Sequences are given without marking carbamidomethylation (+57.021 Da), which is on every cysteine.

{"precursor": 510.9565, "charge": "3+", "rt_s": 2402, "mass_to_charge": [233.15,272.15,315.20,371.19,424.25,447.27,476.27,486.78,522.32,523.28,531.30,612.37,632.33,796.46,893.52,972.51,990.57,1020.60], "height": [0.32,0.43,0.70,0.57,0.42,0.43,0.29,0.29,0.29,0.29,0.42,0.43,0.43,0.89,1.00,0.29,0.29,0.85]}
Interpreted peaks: {"y_3 +PAK": 315.20, "y_6 +PSL": 612.37, "y_8 +PS": 796.46, "y_9 +P": 893.52, "y_10 +P": 990.57, "y_11 2+ +A": 531.30, "b_4": 371.19, "y_10-H2O 2+": 486.78, "b_6-H2O": 523.28}
Plausible peptides:
1) EAVAVAPPPSPSLPAK: good
PTMs: none
Theoretical neutral mass: 1529.8453 Da
Mass error: +1.5 ppm
Explained intensity: 57%
Bonds covered: 7 of 15
Source protein: Low-density lipoprotein receptor-related protein 2 (Lrp2, A2ARV4)
Neutral mass: 1529.848 Da

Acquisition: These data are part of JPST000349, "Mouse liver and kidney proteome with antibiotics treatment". Source species: Mus musculus. The sample: material: kidney. For digestion, trypsin was used. Measurements were performed with TripleTOF 5600 as the instrument.